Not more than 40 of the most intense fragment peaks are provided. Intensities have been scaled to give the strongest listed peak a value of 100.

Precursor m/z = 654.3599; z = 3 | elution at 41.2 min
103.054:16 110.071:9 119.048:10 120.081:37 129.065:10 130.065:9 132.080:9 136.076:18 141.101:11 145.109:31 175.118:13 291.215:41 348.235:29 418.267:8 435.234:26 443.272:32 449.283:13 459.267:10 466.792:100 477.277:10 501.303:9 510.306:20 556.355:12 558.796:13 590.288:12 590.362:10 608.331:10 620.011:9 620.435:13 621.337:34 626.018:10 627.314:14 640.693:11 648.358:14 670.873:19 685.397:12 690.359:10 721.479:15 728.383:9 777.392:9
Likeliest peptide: (+144.10)-LTFDSSFSPNTGK(+144.10)K(+144.10)
Assignment confidence: near certain
Mods: an iTRAQ 4-plex tag on the N-terminus, an iTRAQ 4-plex tag on K13 and an iTRAQ 4-plex tag on K14 | Intensity explained: 52% | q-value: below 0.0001 | Protein: Non-selective voltage-gated ion channel VDAC1 (VDAC1, P21796) | Position in protein: 97-110 | Species: Homo sapiens | Neutral mass: 1960.058 Da
Explained peaks: 120.08 [immonium F] | 145.11 [cleaved tag] | 291.22 [y1] | 418.27 [y5++] | 466.79 [y6++] | 501.30 [y7-H2O++] | 510.31 [y7++] | 620.44 [y3] | 621.34 [b4] | 648.36 [parent-H2O+++] | 670.87 [y10++] | 690.36 [b5-H2O] | 721.48 [y4] | 728.38 [y11++] | 777.39 [b6-H2O]

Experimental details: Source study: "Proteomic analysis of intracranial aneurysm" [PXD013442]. Taxon: Homo sapiens. Experimental condition: material: brain vessel tissue; groups in itraq mix: control and three intracranial aneurysm subgroups (pooled). Cleavage enzyme: trypsin. Acquisition: HCD on LTQ Orbitrap.